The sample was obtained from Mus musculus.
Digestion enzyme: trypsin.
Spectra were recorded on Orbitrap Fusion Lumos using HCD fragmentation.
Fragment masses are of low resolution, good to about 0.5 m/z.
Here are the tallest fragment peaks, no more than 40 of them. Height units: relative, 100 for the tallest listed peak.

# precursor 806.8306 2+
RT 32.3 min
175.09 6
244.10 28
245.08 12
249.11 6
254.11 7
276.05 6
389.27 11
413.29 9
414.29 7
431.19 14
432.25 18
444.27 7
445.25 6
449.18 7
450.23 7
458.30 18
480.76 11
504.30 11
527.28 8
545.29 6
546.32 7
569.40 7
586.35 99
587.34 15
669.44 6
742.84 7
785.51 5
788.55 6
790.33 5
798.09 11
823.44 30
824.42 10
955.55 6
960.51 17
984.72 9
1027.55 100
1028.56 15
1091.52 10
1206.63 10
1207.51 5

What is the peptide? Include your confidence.
SGMMDMHGFDDLTR (99%)

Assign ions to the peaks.
175.09 (y1), 389.27 (y3), 480.76 (y8^2), 504.30 (y4), 790.33 (b7), 798.09 (precursor-18^2), 823.44 (y7), 824.42 (y7 iso1), 960.51 (y8), 1091.52 (y9), 1206.63 (y10), 1207.51 (y10 iso1)